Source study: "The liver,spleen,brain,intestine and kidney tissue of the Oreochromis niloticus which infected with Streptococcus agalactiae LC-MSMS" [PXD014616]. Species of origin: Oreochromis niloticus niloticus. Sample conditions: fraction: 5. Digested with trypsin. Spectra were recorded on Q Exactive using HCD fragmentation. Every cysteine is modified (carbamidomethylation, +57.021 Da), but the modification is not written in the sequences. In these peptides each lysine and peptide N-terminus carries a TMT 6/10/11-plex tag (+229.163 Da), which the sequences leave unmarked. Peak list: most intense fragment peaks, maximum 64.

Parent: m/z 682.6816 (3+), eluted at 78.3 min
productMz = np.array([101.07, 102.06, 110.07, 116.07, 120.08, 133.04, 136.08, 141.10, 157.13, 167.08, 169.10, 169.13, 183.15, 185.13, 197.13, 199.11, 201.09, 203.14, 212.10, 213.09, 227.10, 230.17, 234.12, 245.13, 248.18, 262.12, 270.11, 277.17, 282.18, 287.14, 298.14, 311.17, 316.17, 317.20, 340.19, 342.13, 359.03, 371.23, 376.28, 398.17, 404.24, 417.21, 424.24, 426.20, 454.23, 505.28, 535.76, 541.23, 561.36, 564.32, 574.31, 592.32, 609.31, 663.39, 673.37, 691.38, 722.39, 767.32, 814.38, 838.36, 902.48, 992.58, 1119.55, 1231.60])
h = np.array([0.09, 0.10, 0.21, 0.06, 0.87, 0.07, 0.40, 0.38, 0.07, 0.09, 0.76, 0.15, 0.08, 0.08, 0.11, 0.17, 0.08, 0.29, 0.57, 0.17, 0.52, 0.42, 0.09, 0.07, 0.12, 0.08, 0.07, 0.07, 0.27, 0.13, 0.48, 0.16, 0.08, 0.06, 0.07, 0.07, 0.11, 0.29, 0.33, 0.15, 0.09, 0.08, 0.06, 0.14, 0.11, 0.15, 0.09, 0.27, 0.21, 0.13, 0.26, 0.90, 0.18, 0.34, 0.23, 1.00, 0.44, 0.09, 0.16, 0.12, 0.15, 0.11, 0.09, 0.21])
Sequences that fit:
  SSTSVPNVDDPEAFPALA: firm
Modified residues: only the fixed ones
Formula: C87[13C]4H141N20[15N]O32
Monoisotopic mass: 2045.0156 Da
Mass error: +3.6 ppm
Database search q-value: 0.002
Protein's organism: Oreochromis niloticus
Neutral mass: 2045.023 Da
Residues whose order the peaks leave open: P6-N7, V8-D10, P11-F14, P15-A16, L17-A18
Assigned peaks: 102.06 -> imm(E), 120.08 -> imm(F), 185.13 -> y2-H2O, 203.14 -> y2, 230.17 -> intact tag, 282.18 -> internal PAL, 298.14 -> internal PEA, 311.17 -> internal VPN, 316.17 -> internal AFP, 317.20 -> b1, 342.13 -> internal DPE, 371.23 -> y4, 404.24 -> b2, 426.20 -> internal PNVD, 505.28 -> b3, 541.23 -> internal PNVDD, 564.32 -> a4, 574.31 -> b4-H2O, 592.32 -> b4, 663.39 -> a5, 673.37 -> b5-H2O, 691.38 -> b5, 902.48 -> b7, 1231.60 -> b10